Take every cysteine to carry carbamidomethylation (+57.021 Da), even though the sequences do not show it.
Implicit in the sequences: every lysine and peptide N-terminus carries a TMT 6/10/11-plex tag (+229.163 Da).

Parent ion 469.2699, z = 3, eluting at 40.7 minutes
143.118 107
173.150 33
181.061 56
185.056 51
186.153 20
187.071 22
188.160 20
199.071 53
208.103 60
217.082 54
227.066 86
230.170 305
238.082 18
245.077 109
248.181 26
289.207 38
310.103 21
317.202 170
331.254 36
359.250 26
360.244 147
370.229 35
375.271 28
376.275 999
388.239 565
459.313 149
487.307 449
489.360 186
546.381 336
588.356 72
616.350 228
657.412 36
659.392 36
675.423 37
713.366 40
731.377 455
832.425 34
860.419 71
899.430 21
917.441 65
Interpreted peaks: [(376.28, "y1"), (388.24, "b2"), (731.38, "b5"), (487.31, "b3"), (546.38, "y3"), (230.17, "cleaved tag"), (616.35, "b4"), (489.36, "y2"), (317.20, "b1"), (459.31, "a3"), (360.24, "a2"), (245.08, "internal-ED"), (227.07, "internal-ED-H2O"), (588.36, "a4"), (860.42, "b6"), (917.44, "b7"), (217.08, "internal-ED-CO"), (713.37, "b5-H2O"), (289.21, "a1"), (675.42, "y4"), (657.41, "y4-H2O"), (370.23, "b2-H2O"), (832.43, "a6"), (359.25, "y1-NH3"), (187.07, "internal-EG"), (899.43, "b7-H2O")]
First choice: SAVEDEGLK
Confidence in the match: 99%
Mods: only the fixed ones
Molecular formula: C55[13C]8H106N12[15N]2O21
Mass error: +0.9 ppm
Share of listed intensity explained: 89%
Protein match: Heat shock 70 kDa protein 1A (HSPA1A, P0DMV8)
Position in protein: 551-559
Residues whose order the peaks leave open: none

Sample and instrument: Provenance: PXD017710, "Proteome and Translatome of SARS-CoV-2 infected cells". organism=Homo sapiens. Sample details: run type: fraction series; material: cells; fraction: 1. The peptides result from digestion with trypsin. Setup: Q Exactive HF, HCD.